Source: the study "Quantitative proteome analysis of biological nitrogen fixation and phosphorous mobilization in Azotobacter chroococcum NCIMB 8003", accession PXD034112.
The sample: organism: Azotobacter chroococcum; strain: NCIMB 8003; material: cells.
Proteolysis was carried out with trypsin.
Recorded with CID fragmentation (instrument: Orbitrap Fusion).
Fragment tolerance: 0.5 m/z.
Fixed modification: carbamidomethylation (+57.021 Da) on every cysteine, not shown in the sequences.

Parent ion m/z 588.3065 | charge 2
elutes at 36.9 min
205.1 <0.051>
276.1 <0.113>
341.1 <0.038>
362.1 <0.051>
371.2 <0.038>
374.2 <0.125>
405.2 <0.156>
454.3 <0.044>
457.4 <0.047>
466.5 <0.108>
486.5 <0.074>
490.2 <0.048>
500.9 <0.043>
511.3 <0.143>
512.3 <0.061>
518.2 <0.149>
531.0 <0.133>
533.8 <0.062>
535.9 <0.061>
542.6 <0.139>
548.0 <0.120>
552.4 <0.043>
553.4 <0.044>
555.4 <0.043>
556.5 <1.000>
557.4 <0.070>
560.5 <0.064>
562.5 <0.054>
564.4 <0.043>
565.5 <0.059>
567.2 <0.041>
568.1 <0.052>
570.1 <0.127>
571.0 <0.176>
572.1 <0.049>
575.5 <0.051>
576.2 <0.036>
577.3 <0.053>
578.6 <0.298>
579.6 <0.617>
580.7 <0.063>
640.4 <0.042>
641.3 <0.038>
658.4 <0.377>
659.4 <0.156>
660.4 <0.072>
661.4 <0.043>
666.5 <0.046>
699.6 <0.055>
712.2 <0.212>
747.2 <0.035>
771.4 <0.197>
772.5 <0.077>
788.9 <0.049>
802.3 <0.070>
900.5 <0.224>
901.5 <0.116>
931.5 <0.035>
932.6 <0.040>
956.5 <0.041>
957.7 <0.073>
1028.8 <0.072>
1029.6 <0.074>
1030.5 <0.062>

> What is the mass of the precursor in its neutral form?
The neutral mass is 1174.598 Da, from (m/z − 1.00728) × 2.

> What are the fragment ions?
m/z 205.1: b2
m/z 276.1: b3
m/z 374.2: y3
m/z 405.2: b4
m/z 511.3: y4
m/z 512.3: y4 13C
m/z 518.2: b5
m/z 579.6: precursor-H2O++
m/z 658.4: y5
m/z 659.4: y5 13C
m/z 771.4: y6
m/z 772.5: y6 13C
m/z 802.3: b7
m/z 900.5: y7
m/z 901.5: y7 13C
m/z 1029.6: b9

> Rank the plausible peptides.
1. M[Oxidation]GAEIFHNLK, 99%